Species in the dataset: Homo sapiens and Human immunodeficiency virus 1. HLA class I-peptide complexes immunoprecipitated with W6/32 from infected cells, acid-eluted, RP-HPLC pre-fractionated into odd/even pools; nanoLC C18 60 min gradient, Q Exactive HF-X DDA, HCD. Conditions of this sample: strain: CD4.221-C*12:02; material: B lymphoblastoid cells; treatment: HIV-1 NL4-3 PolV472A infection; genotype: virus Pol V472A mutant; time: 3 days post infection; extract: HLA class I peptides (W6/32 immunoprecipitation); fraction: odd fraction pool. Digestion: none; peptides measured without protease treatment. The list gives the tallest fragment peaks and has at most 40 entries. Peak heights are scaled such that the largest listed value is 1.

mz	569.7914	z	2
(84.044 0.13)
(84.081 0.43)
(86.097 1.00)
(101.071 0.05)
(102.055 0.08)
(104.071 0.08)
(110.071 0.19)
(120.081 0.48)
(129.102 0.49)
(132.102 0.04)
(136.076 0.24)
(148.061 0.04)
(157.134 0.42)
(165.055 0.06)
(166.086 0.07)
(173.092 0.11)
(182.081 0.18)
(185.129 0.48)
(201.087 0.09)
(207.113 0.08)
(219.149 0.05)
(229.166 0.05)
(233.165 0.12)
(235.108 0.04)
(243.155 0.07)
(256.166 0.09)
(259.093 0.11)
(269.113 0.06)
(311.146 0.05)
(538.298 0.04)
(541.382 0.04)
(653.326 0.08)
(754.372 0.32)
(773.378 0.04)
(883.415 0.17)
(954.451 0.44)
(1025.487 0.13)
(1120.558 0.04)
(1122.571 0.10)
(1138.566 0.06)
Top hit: LAAETDRLSY - 99%
PTMs: none; Calculated monoisotopic mass: 1137.5666 Da; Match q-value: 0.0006; Observed mass: 1137.568 Da
Interpreted peaks: y1 at 182.081, y2 at 269.113, y4 at 538.298, y5 at 653.326, y6 at 754.372, y7 at 883.415, y8 at 954.451, y9 at 1025.487, b2 at 185.129, b3 at 256.166, a2 at 157.134, precursor at 1138.566, int. AE-28 at 173.092, int. AE at 201.087, imm E-18 at 84.044, imm L/I at 86.097, imm E at 102.055, imm Y at 136.076